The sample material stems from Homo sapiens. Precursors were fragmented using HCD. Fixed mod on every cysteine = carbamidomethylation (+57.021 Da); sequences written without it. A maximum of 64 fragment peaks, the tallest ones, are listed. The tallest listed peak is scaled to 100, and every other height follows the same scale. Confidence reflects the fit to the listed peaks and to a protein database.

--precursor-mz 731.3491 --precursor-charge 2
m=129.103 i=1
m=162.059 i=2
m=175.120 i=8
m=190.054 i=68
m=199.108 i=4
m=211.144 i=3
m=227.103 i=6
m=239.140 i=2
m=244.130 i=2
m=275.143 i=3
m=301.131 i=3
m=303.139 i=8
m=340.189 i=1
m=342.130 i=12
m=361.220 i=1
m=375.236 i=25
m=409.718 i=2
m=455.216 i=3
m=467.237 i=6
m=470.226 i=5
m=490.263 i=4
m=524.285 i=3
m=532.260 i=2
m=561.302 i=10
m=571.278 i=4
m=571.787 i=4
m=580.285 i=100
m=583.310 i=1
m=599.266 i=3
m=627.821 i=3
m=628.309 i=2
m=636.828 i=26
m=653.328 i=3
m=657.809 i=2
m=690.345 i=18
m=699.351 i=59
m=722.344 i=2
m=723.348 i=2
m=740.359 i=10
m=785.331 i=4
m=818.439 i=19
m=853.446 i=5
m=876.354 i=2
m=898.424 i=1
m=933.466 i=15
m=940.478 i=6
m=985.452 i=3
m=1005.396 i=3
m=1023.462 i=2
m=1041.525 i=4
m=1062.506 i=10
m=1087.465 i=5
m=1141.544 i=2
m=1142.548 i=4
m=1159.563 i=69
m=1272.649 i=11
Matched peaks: y1 175.12, y3 375.24, y4 490.26, y5 561.30, y6 690.35, y7 818.44, y8 933.47, y8^2 467.24, y9 1062.51, y10 1159.56, y10^2 580.29, y11 1272.65, y11^2 636.83, b1 190.05, b2 303.14, b9 1087.47, y10-H2O 1141.54, y10-H2O^2 571.28, y11-H2O^2 627.82, y11-NH3^2 628.31, b2-CH4SO 239.14, b9-CH4SO 1023.46, a1 162.06, a2 275.14, prec-CH4SO^2 699.35, prec-H2O^2 722.34, internal PE-CO 199.11, internal LP 211.14, internal PE 227.10, internal DK 244.13, internal LPE 340.19, internal PED 342.13, internal LPED 455.22, internal PEDK 470.23, internal PEDKE 599.27
Best candidate: (+42.01)-M(+15.99)LPEDKEADSLR (high)
Modified residues: acetylation on the N-terminus and oxidation on M1
Formula: C60H100N16O24S
Calculated monoisotopic mass: 1460.6817 Da
Mass error: +1.3 ppm
Cleavages seen: 10 of 11
Protein: Cyclin-dependent kinase 13 (CDK13, Q14004)
Position in protein: 615-626